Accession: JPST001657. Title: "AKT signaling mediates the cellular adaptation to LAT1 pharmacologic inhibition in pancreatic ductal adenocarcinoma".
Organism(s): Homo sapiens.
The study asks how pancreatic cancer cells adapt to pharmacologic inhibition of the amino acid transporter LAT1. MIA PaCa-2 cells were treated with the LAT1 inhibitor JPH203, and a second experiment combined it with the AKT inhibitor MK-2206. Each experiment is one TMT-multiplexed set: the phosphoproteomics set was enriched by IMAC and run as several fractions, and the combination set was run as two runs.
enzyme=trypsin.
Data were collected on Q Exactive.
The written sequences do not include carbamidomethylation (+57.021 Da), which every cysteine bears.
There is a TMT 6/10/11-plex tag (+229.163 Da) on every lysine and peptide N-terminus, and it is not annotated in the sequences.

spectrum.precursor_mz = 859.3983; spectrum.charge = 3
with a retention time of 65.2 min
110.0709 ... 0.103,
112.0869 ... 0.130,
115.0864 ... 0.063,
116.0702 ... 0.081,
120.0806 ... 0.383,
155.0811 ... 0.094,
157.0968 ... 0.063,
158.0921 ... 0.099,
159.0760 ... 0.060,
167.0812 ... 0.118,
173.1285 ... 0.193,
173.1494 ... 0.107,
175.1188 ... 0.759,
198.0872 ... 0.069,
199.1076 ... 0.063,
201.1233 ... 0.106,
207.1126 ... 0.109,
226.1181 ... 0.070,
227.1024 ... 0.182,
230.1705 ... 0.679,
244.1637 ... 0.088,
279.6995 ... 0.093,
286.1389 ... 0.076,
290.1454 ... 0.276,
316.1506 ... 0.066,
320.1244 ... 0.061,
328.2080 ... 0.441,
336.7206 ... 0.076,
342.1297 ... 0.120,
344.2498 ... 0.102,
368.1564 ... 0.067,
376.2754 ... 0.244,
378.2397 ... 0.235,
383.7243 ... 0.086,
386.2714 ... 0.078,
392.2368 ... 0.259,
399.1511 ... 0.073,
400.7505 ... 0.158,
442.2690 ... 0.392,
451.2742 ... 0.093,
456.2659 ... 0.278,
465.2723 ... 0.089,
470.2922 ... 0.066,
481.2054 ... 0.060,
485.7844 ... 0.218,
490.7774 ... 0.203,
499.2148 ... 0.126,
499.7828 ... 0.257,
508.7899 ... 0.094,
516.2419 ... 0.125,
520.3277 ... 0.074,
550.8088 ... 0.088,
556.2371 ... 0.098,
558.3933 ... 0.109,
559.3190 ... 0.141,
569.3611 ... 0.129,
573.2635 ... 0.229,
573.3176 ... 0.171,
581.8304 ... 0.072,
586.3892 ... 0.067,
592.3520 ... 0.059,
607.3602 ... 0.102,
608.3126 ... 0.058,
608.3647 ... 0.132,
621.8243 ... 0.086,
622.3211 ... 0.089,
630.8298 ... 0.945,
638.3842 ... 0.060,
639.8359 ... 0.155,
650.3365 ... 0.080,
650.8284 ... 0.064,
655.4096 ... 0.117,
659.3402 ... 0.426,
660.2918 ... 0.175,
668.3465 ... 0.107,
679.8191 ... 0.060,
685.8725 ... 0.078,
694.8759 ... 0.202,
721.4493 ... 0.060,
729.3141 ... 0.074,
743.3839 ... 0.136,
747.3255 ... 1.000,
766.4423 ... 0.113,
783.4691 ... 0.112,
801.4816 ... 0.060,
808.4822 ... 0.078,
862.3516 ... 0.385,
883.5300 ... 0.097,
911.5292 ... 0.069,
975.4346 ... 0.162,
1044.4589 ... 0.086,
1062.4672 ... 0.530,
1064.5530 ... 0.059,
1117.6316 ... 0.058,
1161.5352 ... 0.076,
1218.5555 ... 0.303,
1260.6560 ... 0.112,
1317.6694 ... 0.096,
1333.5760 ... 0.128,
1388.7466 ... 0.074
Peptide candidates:
1. RTVS(ph)QQSFDGVSLDSSGPEDR (0.99)
Theoretical neutral mass: 2575.1754 Da; Precursor error: -0.9 ppm; Share of listed intensity explained: 66%; Bond coverage: 15 of 20; Observed mass: 2575.173 Da; Residues whose order the peaks leave open: S4-F8, P18-E19
What each peak is:
- 112.0869: imm. R-NH3
- 120.0806: imm. F
- 155.0811: internal GP
- 157.0968: internal GV
- 158.0921: y1-NH3
- 173.1285: internal TV-CO
- 175.1188: y1
- 199.1076: internal PE-CO
- 201.1233: internal TV
- 227.1024: internal PE
- 230.1705: intact tag
- 244.1637: b2(2+)
- 290.1454: y2
- 316.1506: internal SLD
- 320.1244: internal FDG
- 328.2080: b4-H3PO4(2+)
- 342.1297: internal PED
- 386.2714: b1
- 392.2368: b5-H3PO4(2+)
- 399.1511: internal GPED
- 456.2659: b6-H3PO4(2+)
- 470.2922: b2-NH3
- 499.2148: y4-NH3
- 499.7828: b7-H3PO4(2+)
- 516.2419: y4
- 556.2371: y5-NH3
- 558.3933: a3
- 569.3611: b3-NH3
- 573.2635: y5
- 573.3176: b8-H3PO4(2+)
- 586.3892: b3
- 630.8298: b9-H3PO4(2+)
- 655.4096: b4-H3PO4
- 659.3402: b10-H3PO4(2+)
- 660.2918: y6
- 679.8191: b9(2+)
- 729.3141: y7-H2O
- 747.3255: y7
- 783.4691: b5-H3PO4
- 862.3516: y8
- 911.5292: b6-H3PO4
- 975.4346: y9
- 1044.4589: y10-H2O
- 1062.4672: y10
- 1161.5352: y11
- 1218.5555: y12
- 1260.6560: b9-H3PO4
- 1317.6694: b10-H3PO4
- 1333.5760: y13